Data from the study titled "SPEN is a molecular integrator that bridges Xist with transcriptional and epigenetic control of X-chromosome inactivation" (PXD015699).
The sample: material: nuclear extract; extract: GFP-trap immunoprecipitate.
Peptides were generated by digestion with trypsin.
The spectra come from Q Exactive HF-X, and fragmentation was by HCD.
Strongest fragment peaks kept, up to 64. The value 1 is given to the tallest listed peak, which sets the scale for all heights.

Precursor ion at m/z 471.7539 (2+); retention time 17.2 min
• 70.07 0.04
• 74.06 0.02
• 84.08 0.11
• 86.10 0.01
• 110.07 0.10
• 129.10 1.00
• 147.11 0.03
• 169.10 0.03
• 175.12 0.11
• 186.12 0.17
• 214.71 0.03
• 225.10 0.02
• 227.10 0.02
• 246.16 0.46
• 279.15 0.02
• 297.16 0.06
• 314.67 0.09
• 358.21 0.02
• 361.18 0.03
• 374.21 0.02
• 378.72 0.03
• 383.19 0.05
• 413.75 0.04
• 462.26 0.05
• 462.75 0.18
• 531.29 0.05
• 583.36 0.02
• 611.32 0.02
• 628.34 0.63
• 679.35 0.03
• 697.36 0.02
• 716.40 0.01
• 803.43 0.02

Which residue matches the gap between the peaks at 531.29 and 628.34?
The peaks are 97.05 apart, matching proline (P) with residue mass 97.05.

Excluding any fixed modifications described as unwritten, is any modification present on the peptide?
No, nothing to report.

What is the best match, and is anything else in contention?
- EGKPAVDAR, near certain

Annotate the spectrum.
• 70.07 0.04 imm(P)
• 74.06 0.02 ?
• 84.08 0.11 imm(K-17)
• 86.10 0.01 ?
• 110.07 0.10 ?
• 129.10 1.00 ?
• 147.11 0.03 ?
• 169.10 0.03 int PA
• 175.12 0.11 y(1)
• 186.12 0.17 int GK
• 214.71 0.03 ?
• 225.10 0.02 ?
• 227.10 0.02 ?
• 246.16 0.46 y(2)
• 279.15 0.02 ?
• 297.16 0.06 b(3)-18
• 314.67 0.09 y(6)^2
• 358.21 0.02 ?
• 361.18 0.03 y(3)
• 374.21 0.02 ?
• 378.72 0.03 y(7)^2
• 383.19 0.05 int PAVD
• 413.75 0.04 ?
• 462.26 0.05 ?
• 462.75 0.18 precursor-18^2
• 531.29 0.05 y(5)
• 583.36 0.02 ?
• 611.32 0.02 y(6)-17
• 628.34 0.63 y(6)
• 679.35 0.03 b(7)-18
• 697.36 0.02 b(7)
• 716.40 0.01 ?
• 803.43 0.02 ?

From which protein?
Integrin-linked kinase-associated serine/threonine phosphatase 2C (Ilkap, Q8R0F6), residues 354 to 362.

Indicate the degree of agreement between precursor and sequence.
The mass error is +0.2 ppm, as the calculated m/z is 471.7538.